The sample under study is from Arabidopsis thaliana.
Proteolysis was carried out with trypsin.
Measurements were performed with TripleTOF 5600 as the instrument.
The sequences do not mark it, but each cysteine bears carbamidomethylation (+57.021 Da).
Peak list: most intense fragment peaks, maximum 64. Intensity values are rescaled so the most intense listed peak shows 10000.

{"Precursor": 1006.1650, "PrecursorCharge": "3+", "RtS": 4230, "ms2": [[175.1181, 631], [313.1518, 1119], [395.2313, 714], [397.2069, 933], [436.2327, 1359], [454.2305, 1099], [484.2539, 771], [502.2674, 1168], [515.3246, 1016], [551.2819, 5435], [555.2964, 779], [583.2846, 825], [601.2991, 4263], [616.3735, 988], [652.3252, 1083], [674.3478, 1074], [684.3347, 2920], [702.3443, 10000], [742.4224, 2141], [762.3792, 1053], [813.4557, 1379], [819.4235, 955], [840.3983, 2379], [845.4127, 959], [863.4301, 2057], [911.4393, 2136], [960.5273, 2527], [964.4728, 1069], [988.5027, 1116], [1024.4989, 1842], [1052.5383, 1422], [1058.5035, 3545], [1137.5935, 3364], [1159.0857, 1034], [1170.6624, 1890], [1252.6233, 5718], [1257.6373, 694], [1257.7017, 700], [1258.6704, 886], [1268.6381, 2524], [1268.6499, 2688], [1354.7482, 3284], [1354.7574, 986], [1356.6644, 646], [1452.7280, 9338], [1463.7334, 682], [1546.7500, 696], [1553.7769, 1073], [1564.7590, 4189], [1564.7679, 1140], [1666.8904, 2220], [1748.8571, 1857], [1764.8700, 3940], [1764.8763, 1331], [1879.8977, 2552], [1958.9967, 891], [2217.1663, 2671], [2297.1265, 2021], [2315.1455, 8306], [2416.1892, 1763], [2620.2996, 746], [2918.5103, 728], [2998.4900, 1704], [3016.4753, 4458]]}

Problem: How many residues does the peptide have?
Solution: Length: 29 residues.

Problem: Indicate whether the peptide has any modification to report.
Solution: Yes, record phosphorylation on S23.

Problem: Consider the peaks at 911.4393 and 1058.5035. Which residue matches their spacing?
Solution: Difference 147.0642, in line with phenylalanine (F) (residue mass 147.0684).

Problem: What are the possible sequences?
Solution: EAPVGFTPPQLDPNTPSPIFAGS(ph)TGGLLR (0.90) / EAPVGFTPPQLDPNTPSPIFAGST(ph)GGLLR (0.05)

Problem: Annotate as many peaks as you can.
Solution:
702.3443: b7
1452.7280: y14
2315.1455: y22
1252.6233: b12
551.2819: internal-PPQLD
3016.4753: precursor
601.2991: b6
1764.8700: y17
1058.5035: y10
1137.5935: b11
1354.7482: y14-H3PO4
684.3347: b7-H2O
2217.1663: y22-H3PO4
1879.8977: y18
960.5273: y10-H3PO4
1268.6381: y12
840.3983: y8
1666.8904: y17-H3PO4
742.4224: y8-H3PO4
911.4393: y9
2297.1265: y22-H2O
1170.6624: y12-H3PO4
1748.8571: b17
1024.4989: b10
2416.1892: y23
813.4557: y9-H3PO4
502.2674: internal-PVGFT
1564.7679: b15
313.1518: internal-PNT
454.2305: b5
674.3478: a7
1553.7769: y15
515.3246: y5
616.3735: y6
397.2069: b4
1958.9967: b19
583.2846: b6-H2O
2620.2996: y25
395.2313: internal-PSPI
1257.7017: y13-H3PO4
1546.7500: b15-H2O
1463.7334: b14
175.1181: y1

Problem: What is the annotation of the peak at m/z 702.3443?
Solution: The peak at m/z 702.3443 comes from b7, that is, the first 7 residues (EAPVGFT), charge 1+.

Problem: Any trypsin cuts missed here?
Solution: None were missed.

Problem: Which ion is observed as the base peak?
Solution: What appears at m/z 702.3443 is b7, namely the first 7 residues (EAPVGFT), charge 1+.